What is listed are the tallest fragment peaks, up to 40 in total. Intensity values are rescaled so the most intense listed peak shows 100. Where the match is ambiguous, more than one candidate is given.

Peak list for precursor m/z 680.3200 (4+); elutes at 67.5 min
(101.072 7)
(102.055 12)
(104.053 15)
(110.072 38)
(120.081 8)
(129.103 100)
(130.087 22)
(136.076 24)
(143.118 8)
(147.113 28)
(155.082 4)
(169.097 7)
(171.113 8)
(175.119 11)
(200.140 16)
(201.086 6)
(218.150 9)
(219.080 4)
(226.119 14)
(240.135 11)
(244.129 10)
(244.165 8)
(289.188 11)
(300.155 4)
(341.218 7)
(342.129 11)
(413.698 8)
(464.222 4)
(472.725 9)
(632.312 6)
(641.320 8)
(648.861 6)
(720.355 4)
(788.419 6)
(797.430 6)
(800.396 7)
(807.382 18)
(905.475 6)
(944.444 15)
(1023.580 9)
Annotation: y1 +K = 147.113, y2 +A = 218.150, y3 +A = 289.188, y7 = 720.355, y8 +S = 807.382, y9 +H = 944.444, y9++ = 472.725, y15++ = 800.396, b6 = 632.312, b8++ +GH = 413.698, y1-H2O = 129.103, y1-NH3 = 130.087, y2-H2O = 200.140, y5-H2O++ = 244.129, a2 = 219.080, int AV-CO = 143.118, int AV = 171.113, int AE = 201.086, int VAE = 300.155, Q immonium = 101.072, E immonium = 102.055, M immonium = 104.053, H immonium = 110.072, Y immonium = 136.076
Best match: MDKSAVGHEYVAEVEKHSSQTDAAK as its M+1 isotope (confidence 0.90)
Modifications: none; Elemental formula: C114H181N33O42S; Monoisotopic mass: 2716.2763 Da; Backbone bonds with an ion: 9 of 24; Source protein: Hematopoietic lineage cell-specific protein (HCLS1, P14317); Organism: Homo sapiens

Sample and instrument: In terms of species, the sample is from Homo sapiens. The sample: material: peripheral blood mononuclear cells; treatment: untreated control; extract: nuclear proteins; method: Q Exactive LC-MS/MS. The proteins were cleaved with trypsin. Ions fragmented via HCD.